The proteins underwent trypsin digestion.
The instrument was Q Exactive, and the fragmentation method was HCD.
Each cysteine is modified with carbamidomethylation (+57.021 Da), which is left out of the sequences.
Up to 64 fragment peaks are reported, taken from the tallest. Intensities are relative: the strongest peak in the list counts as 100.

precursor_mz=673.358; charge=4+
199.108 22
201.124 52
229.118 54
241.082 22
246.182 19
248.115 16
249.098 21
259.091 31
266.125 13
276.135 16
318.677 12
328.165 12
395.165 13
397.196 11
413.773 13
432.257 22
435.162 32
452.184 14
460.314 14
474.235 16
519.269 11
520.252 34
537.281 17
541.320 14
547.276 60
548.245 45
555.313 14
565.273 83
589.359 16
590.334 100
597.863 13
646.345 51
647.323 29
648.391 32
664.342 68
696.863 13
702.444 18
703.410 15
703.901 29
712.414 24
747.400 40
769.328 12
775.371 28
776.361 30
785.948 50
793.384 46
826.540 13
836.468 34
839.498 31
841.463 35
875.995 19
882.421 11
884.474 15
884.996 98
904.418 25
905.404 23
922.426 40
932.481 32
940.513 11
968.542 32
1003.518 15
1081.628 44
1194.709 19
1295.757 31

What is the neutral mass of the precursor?
(m/z − 1.00728) × 4 = 2689.403 Da.

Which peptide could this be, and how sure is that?
QHEGIVEEPTFQTILEHIQ[+0.9840]TLVK, probability 0.99

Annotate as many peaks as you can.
{"590.334": "y15^3+", "884.996": "y15^2+", "565.273": "b5", "664.342": "b6", "229.118": "internal VE", "201.124": "internal VE-28", "785.948": "y13^2+", "793.384": "b7", "548.245": "b5-17", "1081.628": "y9", "922.426": "b8", "836.468": "y14^2+", "648.391": "y11^2+", "968.542": "y8", "435.162": "b4-17", "839.498": "y7", "1295.757": "y11", "259.091": "internal EE", "776.361": "b7-17", "647.323": "b6-17", "703.901": "y12-17^2+", "775.371": "b7-18", "904.418": "b8-18", "712.414": "y12^2+", "905.404": "b8-17", "199.108": "internal PT", "241.082": "internal EE-18", "249.098": "b2-17", "1194.709": "y10", "875.995": "y15-18^2+", "246.182": "y2", "702.444": "y6", "537.281": "a5", "589.359": "y5", "248.115": "b2-18", "276.135": "internal FQ", "474.235": "internal PTFQ", "703.410": "y12-18^2+", "460.314": "y4", "452.184": "b4", "541.320": "y9^2+", "266.125": "b2", "597.863": "y10^2+", "395.165": "b3", "940.513": "y16-18^2+", "397.196": "b7^2+"}